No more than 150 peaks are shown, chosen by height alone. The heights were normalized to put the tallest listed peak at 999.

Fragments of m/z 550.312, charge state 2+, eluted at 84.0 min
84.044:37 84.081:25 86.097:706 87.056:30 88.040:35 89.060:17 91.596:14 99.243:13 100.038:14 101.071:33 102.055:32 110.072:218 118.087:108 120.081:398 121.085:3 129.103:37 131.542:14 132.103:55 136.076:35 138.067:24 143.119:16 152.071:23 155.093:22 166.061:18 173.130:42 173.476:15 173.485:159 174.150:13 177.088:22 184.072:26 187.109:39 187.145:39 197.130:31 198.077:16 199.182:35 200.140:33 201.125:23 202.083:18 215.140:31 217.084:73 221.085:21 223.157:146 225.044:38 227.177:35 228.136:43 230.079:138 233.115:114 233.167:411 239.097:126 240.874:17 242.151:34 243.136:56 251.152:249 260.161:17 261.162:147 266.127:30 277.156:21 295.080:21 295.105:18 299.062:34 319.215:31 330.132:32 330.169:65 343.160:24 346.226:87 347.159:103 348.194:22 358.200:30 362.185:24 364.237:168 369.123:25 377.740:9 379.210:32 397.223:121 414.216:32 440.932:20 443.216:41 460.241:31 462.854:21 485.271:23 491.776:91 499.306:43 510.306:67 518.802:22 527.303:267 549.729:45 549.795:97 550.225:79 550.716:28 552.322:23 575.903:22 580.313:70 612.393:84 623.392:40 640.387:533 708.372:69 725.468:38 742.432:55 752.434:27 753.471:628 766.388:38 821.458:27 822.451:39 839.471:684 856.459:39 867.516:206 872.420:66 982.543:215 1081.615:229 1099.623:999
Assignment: HLIYLINDV - very strong, 99%
Elemental formula: C52H82N12O14 | Calculated mass: 1098.6073 Da | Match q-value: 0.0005 | Source protein: Calcium homeostasis endoplasmic reticulum protein (CHERP, Q8IWX8) | Protein positions: 213-221 | Taxon: Homo sapiens | Neutral mass: 1098.609 Da | Order taken from the database: H1-L2
Fragment matches:
- imm(L/I), 86.097
- imm(N), 87.056
- imm(D), 88.040
- imm(H), 110.072
- y1, 118.087
- imm(Y), 136.076
- int. LI-CO, 199.182
- int. IN-CO, 200.140
- int. ND-CO, 202.083
- a2, 223.157
- int. LI, 227.177
- int. IN, 228.136
- int. ND, 230.079
- y2, 233.115
- b2, 251.152
- int. IY, 277.156
- y3-NH3, 330.132
- b3-H2O, 346.226
- y3, 347.159
- b3, 364.237
- y4-NH3, 443.216
- y4, 460.241
- b8 2+, 491.776
- a4, 499.306
- b4, 527.303
- a5, 612.393
- b5, 640.387
- b6, 753.471
- b7, 867.516
- b8, 982.543
- precursor, 1099.623
Likely co-fragmented peptide: FISEIIHQL, charge 2, m/z 550.31; its peaks: y1 132.103, y2 260.161, b2 261.162, b3 348.194, y3 397.223, y4 510.306, y5 623.392, y6 752.434, y7 839.471

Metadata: The sample under study is from Homo sapiens. Recorded for this sample: run type: fraction series; strain: SK-N-MC expressing HLA-A*02:01; material: cells; health: Ewing sarcoma; treatment: untreated; extract: HLA class I peptides (bb7.2 immunoprecipitation); fraction: 1. No enzymatic digestion preceded the measurement of these peptides. Tandem mass spectra were obtained on Orbitrap Fusion.